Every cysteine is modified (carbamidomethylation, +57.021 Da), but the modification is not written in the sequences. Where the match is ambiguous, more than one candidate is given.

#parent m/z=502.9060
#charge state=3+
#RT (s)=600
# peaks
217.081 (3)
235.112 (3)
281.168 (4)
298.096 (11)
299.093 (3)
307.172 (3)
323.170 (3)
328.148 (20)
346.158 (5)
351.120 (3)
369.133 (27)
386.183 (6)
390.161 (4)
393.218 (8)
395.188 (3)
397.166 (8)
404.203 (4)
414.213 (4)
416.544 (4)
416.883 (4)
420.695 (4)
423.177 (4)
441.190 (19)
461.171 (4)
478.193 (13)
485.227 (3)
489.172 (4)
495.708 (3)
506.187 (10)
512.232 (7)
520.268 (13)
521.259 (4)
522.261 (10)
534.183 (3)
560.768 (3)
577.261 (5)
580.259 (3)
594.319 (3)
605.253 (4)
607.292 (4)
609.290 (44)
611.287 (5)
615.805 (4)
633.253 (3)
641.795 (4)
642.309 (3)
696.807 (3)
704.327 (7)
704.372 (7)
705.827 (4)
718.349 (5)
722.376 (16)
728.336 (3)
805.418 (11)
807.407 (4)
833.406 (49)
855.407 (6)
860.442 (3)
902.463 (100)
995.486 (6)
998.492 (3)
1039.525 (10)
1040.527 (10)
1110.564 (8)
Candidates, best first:
* VCHAHPT(-18.01)LSEAFR	90%
PTMs: dehydration on T7
Formula: C66H99N21O18S
Bond coverage: 10 of 12
Residues whose order the peaks leave open: A11-R13
Interpreted peaks: 393.218 -> y3, 522.261 -> y4, 609.290 -> y5, 722.376 -> y6, 805.418 -> y7, 902.463 -> y8, 1039.525 -> y9, 520.268 -> y9^2, 1110.564 -> y10, 416.544 -> y11^3, 704.327 -> y12^2, 397.166 -> b3, 605.253 -> b5, 704.372 -> y6-H2O, 615.805 -> y11-NH3^2, 577.261 -> a5, 217.081 -> int. SE, 298.096 -> int. CH, 346.158 -> int. HAH, 369.133 -> int. CHA, 506.187 -> int. CHAH, 416.883 -> y11^3+i, 1040.527 -> y9+i

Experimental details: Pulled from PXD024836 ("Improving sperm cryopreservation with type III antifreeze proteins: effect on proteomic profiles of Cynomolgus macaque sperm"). The study asks how antifreeze protein III (AFP III) protects cynomolgus macaque sperm during cryopreservation. Sperm proteomes of three groups were compared: fresh sperm, sperm frozen-thawed without AFP III, and sperm frozen-thawed with 0.1 µg/ml AFP III. Experimental condition: organism: Macaca fascicularis; material: sperm. Digestion: trypsin. Spectra from timsTOF Pro.